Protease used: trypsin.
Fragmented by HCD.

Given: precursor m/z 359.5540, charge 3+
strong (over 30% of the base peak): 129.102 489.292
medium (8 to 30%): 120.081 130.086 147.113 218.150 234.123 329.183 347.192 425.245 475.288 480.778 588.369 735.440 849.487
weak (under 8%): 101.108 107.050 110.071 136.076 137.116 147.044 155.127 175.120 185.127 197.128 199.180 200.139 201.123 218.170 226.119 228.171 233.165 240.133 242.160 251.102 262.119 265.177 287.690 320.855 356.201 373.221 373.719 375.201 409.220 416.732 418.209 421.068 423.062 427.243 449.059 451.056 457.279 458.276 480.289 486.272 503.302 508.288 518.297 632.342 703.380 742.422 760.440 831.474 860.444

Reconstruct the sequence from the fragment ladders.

Since the precursor at m/z 359.5540 has charge 3+, its neutral mass is 1075.640 Da.

y series, read from the C-terminus, beginning at water plus a proton (19.018):
y1 147.113: +128.095 = K
y2 218.150: +71.037 = A
y3 347.192: +129.042 = E
y4 475.288: +128.096 = K
y5 588.369: +113.081 = L/I
y6 735.440: +147.071 = F
y7 849.487: +114.047 = N
Gap between the last y ion and the whole peptide (MH+): 227.16 = possibly K + V

These singly charged ions give only part of the sequence: <227.16>NFLKEAK. Mass does not tell L from I, so L stands for either.

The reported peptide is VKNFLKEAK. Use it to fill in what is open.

227.16 = VK (calculated 227.163)
The peptide's calculated mass is 1075.639 Da.

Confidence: almost certain, 99%
Marked peaks: {"y1-H2O": 129.102, "y8^2+": 489.292, "y2": 218.150, "y7^2+": 425.245, "y1": 147.113, "immonium F": 120.081, "y7": 849.487, "y3-H2O": 329.183, "y4": 475.288, "y3": 347.192, "y8-NH3^2+": 480.778, "int NF-CO": 234.123, "y1-NH3": 130.086, "y6": 735.440, "y5": 588.369, "int NFL": 375.201, "int NF": 262.119, "y8-H2O^2+": 480.289, "y4-H2O": 457.279, "immonium K": 101.108, "y7-NH3^2+": 416.732, "int FLKE": 518.297, "b2": 228.171, "y2-NH3": 201.123, "y2-H2O": 200.139, "y7-H2O": 831.474}